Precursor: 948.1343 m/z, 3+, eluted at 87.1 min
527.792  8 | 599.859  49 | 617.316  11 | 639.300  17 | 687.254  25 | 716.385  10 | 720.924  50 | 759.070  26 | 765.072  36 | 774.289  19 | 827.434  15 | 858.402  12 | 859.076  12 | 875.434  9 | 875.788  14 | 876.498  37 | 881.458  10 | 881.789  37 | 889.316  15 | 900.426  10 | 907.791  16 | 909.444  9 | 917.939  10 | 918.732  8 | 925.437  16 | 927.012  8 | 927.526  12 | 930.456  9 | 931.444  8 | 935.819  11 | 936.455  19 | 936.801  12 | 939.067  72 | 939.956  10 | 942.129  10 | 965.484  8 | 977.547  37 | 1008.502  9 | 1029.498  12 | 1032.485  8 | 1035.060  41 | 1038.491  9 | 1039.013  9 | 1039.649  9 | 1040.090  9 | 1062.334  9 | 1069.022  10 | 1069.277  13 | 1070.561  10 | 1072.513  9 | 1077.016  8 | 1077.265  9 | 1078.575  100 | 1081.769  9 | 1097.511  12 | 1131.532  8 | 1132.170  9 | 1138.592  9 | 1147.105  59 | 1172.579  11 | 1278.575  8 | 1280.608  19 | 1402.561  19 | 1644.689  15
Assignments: y10^2+ = 599.859, y12^2+ = 720.924, y15^2+ = 876.498, y17^2+ = 977.547, y18^2+ = 1035.060, y19^2+ = 1078.575, y20^2+ = 1147.105, y22^3+ = 881.458, b5 = 687.254, b6 = 774.289, b7 = 889.316, b12 = 1402.561, b14 = 1644.689, y20-NH3^2+ = 1138.592, precursor-H2O^3+ = 942.129
Candidate: (fo)-GDYWHSDTTPVDLEYPLLRPVGQR
Estimated confidence: unlikely, 25%
Other candidates: other (likely, 75%)
Observed mass: 2841.381 Da

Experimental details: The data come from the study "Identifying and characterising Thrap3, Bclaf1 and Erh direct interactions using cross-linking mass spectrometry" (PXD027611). The sample derives from Mus musculus. The sample: strain: mouse embryonic stem cells; material: nuclear extract; treatment: DSSO cross-linking; extract: anti-ARID1A immunoprecipitation, high-pH reversed-phase fractionated. Digestion of the proteins employed trypsin. MS2 spectra: CID, acquired on Orbitrap Fusion Lumos.